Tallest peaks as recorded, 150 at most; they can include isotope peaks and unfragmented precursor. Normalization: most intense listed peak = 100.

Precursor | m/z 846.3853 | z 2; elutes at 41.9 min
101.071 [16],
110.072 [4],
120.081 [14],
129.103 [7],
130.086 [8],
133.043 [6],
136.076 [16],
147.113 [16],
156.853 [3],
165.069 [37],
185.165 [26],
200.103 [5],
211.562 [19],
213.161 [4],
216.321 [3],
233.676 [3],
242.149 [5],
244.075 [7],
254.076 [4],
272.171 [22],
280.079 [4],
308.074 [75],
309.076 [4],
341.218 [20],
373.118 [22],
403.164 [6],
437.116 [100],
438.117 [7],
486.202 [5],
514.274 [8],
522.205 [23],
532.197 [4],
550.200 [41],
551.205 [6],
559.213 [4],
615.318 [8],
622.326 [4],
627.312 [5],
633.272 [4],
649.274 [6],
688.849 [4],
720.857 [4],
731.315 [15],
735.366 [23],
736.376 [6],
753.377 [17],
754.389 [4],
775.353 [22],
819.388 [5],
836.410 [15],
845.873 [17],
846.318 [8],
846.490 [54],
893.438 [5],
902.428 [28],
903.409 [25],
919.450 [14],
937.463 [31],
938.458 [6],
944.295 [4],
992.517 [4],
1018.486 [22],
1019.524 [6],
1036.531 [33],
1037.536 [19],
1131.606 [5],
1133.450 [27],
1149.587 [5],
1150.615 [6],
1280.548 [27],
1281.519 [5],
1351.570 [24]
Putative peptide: VIQAFDDQC(+57.02)TGANPR 90%
PTMs: carbamidomethylation on C9; Chemical formula: C70H110N22O25S; Monoisotopic mass: 1690.7733 Da; Intensity explained: 25%; Backbone bonds with an ion: 9 of 14; From protein: Aldehyde-alcohol dehydrogenase (adhE1, Q184F6); Location: 835-849; Species: Clostridioides difficile; Neutral mass: 1690.756 Da; Order not fixed by the main ion series: V1-I2, G11-N13, P14-R15
Ions assigned:
- y10, 1133.450
- y11, 1280.548
- a2, 185.165
- y8, 903.409
- y12, 1351.570
- y7, 775.353
- y2, 272.171
- b3, 341.218
- imm. Q, 101.071
- y13-H2O^2, 731.315
- imm. F, 120.081
- y5, 514.274
- y6, 615.318
- imm. C(cam), 133.043
- b2, 213.161

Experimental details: The specimen is from Clostridioides difficile 630. Sample conditions: strain: 630; material: spores; extract: total spore proteins, urea 8 M. Proteolytic enzyme: trypsin. MS2 spectra: HCD, acquired on Q Exactive HF.